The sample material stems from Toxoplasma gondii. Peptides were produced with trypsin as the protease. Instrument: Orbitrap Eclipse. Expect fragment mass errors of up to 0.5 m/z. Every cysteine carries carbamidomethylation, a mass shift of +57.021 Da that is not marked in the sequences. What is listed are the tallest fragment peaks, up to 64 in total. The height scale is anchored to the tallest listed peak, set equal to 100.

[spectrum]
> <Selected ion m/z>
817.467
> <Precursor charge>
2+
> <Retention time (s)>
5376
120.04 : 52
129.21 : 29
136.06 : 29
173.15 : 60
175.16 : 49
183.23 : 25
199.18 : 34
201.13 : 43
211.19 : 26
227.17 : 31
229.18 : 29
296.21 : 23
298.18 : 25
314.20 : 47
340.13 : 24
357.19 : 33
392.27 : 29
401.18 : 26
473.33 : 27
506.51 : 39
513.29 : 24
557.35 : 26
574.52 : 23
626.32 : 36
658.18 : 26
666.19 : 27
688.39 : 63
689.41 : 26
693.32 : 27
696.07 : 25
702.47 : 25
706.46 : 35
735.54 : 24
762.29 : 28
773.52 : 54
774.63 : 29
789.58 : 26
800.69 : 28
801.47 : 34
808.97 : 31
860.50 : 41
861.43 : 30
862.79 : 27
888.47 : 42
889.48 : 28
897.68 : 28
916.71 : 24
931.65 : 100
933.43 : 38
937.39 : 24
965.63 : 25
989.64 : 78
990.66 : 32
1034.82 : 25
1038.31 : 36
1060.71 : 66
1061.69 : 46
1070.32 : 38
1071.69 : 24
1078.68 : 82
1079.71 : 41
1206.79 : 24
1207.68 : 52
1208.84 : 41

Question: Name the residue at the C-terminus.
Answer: Arginine (R).

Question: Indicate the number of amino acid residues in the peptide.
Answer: Length: 15 residues.

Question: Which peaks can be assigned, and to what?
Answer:
120.04: immonium F
175.16: y1
199.18: a2
227.17: b2
296.21: b3-H2O
314.20: b3
392.27: y7-H2O++
401.18: y7++
473.33: y4
557.35: b5-NH3
574.52: b5
688.39: y6
689.41: y6 M+1
801.47: y7
888.47: y8
889.48: y8 M+1
989.64: y9
990.66: y9 M+1
1060.71: y10
1061.69: y10 M+1
1207.68: y11
1208.84: y11 M+1

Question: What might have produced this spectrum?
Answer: LLSLFATSISQQLGR
Confidence: secure, 99%

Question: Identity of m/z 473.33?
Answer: That's y4 at m/z 473.33, in other words the last 4 residues (QLGR), charge 1+.

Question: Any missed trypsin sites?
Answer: No site was missed.

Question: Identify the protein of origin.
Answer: Uncharacterized protein (TGME49_251890, S8EPF8), residues 1117 to 1131.